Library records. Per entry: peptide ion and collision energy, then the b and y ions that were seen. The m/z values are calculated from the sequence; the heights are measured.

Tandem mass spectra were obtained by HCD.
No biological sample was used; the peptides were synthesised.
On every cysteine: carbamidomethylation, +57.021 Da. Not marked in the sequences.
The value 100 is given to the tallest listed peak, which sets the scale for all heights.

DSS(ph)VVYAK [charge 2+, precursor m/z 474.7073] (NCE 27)
(746.35, 30%) <y6>
(579.35, 26%) <y5>
(480.28, 100%) <y4>
(381.21, 61%) <y3>
(370.06, 6%) <b3>
(240.64, 4%) <y4++>
(218.15, 27%) <y2>
(203.07, 23%) <b2>
(147.11, 42%) <y1>

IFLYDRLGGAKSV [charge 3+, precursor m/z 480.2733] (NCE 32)
(1178.65, 2%) <y11>
(1065.57, 18%) <y10>
(902.51, 10%) <y9>
(808.44, 2%) <b6>
(787.48, 4%) <y8>
(663.36, 46%) <y12++>
(661.37, 4%) <b12++>
(631.38, 3%) <y7>
(589.83, 100%) <y11++>
(533.29, 58%) <y10++>
(518.29, 5%) <y6>
(461.27, 3%) <y5>
(451.76, 9%) <y9++>
(404.25, 2%) <y4>
(394.24, 7%) <y8++>
(374.24, 3%) <b3>
(333.21, 18%) <y3>
(261.16, 89%) <b2>
(205.12, 58%) <y2>
(118.09, 11%) <y1>

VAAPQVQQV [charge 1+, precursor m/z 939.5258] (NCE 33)
(822.45, 5%) <b8>
(769.42, 18%) <y7>
(698.38, 100%) <y6>
(694.39, 12%) <b7>
(601.33, 4%) <y5>
(566.33, 37%) <b6>
(473.27, 15%) <y4>
(467.26, 63%) <b5>
(374.20, 27%) <y3>
(339.20, 5%) <b4>
(246.14, 41%) <y2>
(242.15, 17%) <b3>
(171.11, 17%) <b2>
(118.09, 4%) <y1>

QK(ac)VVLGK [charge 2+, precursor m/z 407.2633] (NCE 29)
(685.46, 6%) <y6>
(667.41, 6%) <b6>
(515.36, 53%) <y5>
(497.31, 5%) <b4>
(416.29, 46%) <y4>
(317.22, 80%) <y3>
(299.17, 13%) <b2>
(204.13, 100%) <y2>
(147.11, 34%) <y1>